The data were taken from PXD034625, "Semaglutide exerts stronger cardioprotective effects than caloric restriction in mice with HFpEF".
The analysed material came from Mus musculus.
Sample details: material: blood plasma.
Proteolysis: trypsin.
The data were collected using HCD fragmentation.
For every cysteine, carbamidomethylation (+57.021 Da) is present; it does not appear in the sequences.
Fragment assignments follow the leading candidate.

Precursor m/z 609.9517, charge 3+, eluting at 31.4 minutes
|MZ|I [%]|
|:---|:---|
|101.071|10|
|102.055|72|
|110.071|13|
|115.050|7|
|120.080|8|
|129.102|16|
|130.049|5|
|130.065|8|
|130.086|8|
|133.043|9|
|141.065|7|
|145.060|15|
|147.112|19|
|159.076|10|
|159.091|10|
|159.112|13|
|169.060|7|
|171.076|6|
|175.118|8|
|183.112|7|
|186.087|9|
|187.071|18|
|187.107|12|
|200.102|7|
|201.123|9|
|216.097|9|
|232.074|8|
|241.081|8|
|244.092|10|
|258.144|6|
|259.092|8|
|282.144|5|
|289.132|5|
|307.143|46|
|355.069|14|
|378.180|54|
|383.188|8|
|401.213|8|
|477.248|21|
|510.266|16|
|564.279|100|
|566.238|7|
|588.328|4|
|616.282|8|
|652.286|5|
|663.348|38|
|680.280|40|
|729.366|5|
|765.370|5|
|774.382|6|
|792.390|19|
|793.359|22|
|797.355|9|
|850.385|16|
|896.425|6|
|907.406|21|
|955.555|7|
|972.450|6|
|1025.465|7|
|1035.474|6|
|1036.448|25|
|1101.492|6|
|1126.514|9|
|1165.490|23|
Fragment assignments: 102.055 is Imm-E | 110.071 is Imm-H | 115.050 is int(GG) | 129.102 is y1-18 | 130.086 is y1-17 | 133.043 is Imm-C(cam) | 141.065 is a2 | 147.112 is y1 | 159.076 is int(GE-28) | 159.112 is int(VS-28) | 169.060 is b2 | 187.071 is int(GE) | 187.107 is int(VS) | 232.074 is int(AC) | 241.081 is int(EE-18) | 244.092 is int(GGE) | 258.144 is int(SVA) | 259.092 is int(EE) | 282.144 is b3 | 289.132 is y2-18 | 307.143 is y2 | 378.180 is y3 | 477.248 is y4 | 564.279 is y5 | 566.238 is b5 | 616.282 is b6-64 | 652.286 is a6 | 663.348 is y6 | 680.280 is b6 | 729.366 is b7-64 | 765.370 is a7 | 774.382 is y7-18 | 792.390 is y7 | 793.359 is b7 | 850.385 is b8 | 907.406 is b9 | 972.450 is b10-64 | 1035.474 is y10 | 1036.448 is b10 | 1101.492 is b11-64 | 1165.490 is b11
Leading candidate: AN(-nh3)LM(ox)HNLGGEEVSVACK - 50%; alternatively ANLM(ox)HN(-nh3)LGGEEVSVACK - 10%; alternatively AN(-nh3)LMH(ox)NLGGEEVSVACK - 5%
Neutral mass: 1826.833 Da